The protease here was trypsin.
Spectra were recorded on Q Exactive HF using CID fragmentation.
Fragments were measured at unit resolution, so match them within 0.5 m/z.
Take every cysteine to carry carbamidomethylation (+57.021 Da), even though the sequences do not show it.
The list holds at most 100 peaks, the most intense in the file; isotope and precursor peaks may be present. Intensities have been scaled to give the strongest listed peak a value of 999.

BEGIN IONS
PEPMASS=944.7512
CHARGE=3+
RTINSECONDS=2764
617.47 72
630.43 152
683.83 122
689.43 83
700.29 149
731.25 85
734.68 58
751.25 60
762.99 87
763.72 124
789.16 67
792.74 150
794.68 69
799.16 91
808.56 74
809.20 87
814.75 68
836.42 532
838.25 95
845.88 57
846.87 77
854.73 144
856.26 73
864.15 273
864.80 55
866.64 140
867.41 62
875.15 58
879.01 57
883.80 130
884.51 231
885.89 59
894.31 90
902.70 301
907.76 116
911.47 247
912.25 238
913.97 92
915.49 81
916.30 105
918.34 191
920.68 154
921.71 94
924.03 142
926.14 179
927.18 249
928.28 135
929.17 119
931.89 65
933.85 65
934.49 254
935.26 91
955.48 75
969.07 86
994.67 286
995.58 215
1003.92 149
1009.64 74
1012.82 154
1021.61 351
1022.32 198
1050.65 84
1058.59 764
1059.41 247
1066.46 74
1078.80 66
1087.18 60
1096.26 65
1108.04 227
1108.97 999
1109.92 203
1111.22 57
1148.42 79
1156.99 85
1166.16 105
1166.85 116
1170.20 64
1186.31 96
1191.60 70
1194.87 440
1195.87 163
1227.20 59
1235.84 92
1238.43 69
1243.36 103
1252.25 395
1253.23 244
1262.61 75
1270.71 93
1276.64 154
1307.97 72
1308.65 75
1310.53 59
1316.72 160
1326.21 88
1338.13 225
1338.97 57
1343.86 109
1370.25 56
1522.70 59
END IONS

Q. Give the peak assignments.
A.
- b6, 617.47
- y7, 792.74
- b15++, 799.16
- y8, 907.76
- y9, 994.67
- y9 isotope, 995.58
- y10, 1108.04
- y20++, 1108.97
- y22++, 1194.87
- y12, 1338.13
- y12 isotope, 1338.97
- b25++, 1343.86

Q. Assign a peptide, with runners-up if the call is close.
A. SNENGDTPNHPM[+15.9949]GQTELSDGQLEAFK
Confidence: very high
Close rivals: none

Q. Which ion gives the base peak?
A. The ion y20++ gives the peak at m/z 1108.97; it corresponds to the last 20 residues (TPNHPMGQTELSDGQLEAFK), charge 2+.

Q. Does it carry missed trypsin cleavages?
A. None.

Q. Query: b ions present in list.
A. b6, b15 and b25.